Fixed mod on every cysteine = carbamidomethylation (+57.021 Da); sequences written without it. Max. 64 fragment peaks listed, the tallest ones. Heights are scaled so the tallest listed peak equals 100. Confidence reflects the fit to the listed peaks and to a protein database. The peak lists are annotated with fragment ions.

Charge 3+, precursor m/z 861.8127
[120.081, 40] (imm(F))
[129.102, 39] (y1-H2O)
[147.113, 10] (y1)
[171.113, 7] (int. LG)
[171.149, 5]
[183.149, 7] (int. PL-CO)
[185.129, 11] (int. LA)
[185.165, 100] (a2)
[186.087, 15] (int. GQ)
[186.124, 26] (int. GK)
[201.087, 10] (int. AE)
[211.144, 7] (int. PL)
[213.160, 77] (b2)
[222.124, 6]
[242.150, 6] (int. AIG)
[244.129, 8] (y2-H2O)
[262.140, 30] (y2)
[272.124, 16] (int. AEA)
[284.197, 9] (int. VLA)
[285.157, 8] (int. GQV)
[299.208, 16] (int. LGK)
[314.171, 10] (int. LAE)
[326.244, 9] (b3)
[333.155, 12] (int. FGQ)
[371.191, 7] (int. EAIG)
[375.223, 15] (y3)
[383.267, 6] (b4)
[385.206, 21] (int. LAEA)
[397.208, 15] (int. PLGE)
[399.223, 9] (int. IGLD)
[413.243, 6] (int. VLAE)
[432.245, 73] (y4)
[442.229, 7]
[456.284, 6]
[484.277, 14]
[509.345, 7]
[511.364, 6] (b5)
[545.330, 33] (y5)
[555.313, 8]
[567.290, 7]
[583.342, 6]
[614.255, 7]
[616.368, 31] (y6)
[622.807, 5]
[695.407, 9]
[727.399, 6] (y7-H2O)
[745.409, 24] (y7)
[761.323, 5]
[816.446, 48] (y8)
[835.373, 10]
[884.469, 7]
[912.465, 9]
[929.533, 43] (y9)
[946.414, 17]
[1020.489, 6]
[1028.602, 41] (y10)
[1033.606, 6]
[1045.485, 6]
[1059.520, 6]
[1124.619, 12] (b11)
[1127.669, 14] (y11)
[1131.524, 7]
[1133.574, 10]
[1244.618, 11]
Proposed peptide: LVLGKPLGEGCFGQVVLAEAIGLDK 99%
PTMs: only the fixed ones; Molecular formula: C117H195N29O34S; Theoretical neutral mass: 2582.4142 Da; Precursor mass error: +0.8 ppm; Explained intensity: 83%; Bond coverage: 16 of 24; Measured neutral mass: 2582.416 Da; Residues whose order the peaks leave open: L1-V2, P6-C11, F12-Q14

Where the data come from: Sample details: run type: standard. Frag. method: HCD. No biological sample was used; the peptides were synthesised.